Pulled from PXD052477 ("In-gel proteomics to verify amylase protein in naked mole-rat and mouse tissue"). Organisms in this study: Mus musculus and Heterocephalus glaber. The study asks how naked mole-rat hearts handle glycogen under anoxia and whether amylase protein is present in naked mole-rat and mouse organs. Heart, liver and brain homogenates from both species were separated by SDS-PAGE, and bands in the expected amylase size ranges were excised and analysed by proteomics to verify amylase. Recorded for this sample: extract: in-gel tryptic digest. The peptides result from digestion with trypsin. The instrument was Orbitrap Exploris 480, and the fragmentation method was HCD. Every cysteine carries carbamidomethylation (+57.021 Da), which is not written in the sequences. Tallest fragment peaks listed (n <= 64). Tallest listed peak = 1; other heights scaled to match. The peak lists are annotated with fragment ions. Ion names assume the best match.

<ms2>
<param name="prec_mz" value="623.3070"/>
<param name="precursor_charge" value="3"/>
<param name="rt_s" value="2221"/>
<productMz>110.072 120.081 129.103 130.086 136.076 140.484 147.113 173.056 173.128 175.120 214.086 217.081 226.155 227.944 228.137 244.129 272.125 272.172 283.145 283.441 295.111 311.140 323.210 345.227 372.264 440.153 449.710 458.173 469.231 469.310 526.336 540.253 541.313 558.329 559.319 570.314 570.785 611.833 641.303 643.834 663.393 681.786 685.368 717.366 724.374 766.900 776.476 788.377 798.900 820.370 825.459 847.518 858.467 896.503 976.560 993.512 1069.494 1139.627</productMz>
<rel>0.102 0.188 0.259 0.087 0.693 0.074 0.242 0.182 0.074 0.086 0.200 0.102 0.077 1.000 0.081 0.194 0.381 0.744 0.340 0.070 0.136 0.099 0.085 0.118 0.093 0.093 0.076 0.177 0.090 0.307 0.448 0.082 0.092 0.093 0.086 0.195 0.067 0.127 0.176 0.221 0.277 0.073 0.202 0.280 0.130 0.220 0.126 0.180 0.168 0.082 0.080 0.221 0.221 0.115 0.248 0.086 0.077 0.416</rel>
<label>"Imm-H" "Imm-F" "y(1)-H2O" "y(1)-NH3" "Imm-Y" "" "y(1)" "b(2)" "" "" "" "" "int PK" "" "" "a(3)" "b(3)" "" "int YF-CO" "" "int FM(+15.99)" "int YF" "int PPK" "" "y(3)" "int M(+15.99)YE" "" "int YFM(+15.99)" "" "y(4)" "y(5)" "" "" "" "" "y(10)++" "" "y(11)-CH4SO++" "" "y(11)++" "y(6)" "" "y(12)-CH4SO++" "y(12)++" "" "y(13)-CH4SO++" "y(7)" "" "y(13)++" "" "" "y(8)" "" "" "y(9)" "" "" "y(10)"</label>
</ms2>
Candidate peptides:
* DGVYFM(+15.99)YEALHGPPKK	very high, 99%
Matched intensity: 61%
Cleavages seen: 13 of 15
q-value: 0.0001
Measured neutral mass: 1866.899 Da
Order taken from the database: D1-G2, P14-K15